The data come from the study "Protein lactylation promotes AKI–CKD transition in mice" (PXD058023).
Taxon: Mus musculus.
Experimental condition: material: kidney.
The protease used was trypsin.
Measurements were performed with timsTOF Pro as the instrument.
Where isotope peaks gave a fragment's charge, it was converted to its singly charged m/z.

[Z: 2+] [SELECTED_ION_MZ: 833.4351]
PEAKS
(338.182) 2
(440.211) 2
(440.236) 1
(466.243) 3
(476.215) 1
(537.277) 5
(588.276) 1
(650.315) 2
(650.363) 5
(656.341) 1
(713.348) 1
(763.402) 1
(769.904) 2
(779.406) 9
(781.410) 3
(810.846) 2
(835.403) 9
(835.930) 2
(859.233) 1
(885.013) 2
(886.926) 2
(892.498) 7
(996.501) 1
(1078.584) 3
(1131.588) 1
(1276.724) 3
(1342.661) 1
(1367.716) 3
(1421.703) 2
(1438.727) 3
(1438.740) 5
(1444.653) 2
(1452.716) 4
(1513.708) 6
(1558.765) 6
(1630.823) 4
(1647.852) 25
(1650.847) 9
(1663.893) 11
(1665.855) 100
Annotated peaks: [(338.18, "y2"), (466.24, "y3"), (537.28, "y4"), (650.36, "y5"), (779.41, "y6"), (892.50, "y7"), (1078.58, "y8"), (1367.72, "y11"), (1438.74, "y12"), (588.28, "b6"), (1421.70, "y12-NH3"), (440.21, "b5-NH3"), (656.34, "b12-NH3++"), (1665.86, "parent")]
Proposed sequence: QVAGTMK(+58.01)LELAQYR
Confidence: likely, 75%
Observed mass: 1664.856 Da